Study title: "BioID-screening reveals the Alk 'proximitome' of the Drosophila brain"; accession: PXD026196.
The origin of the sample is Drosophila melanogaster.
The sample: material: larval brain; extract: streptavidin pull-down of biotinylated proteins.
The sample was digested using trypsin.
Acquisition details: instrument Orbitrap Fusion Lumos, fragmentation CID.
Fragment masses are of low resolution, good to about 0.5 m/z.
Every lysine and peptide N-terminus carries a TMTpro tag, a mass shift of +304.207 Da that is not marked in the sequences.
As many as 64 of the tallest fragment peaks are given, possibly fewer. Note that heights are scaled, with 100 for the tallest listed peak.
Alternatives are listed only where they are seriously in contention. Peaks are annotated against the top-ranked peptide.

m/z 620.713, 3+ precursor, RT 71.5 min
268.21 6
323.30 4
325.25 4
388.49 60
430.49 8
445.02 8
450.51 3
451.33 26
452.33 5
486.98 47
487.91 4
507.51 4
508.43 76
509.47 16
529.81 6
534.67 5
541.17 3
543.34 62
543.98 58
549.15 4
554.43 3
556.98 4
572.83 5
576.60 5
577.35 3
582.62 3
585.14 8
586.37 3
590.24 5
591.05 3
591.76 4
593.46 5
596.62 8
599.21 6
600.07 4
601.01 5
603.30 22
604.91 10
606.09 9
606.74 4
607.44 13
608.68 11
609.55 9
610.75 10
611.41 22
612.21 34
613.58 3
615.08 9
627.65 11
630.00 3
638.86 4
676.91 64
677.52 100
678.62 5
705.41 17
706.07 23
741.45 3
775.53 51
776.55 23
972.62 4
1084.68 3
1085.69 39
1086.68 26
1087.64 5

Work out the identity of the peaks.
451.33 -> y1, 508.43 -> y2, 607.44 -> y3, 775.53 -> y5, 388.49 -> y5 2+, 972.62 -> b8, 486.98 -> b8 2+, 1085.69 -> b9, 543.34 -> b9 2+, 627.65 -> b11 2+, 676.91 -> b12 2+, 705.41 -> b13 2+, 615.08 -> precursor-H2O 3+, 452.33 -> y1 isotope, 509.47 -> y2 isotope, 776.55 -> y5 isotope, 1086.68 -> b9 isotope

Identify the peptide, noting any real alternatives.
1. ASGGPNALLPAVGK (very high)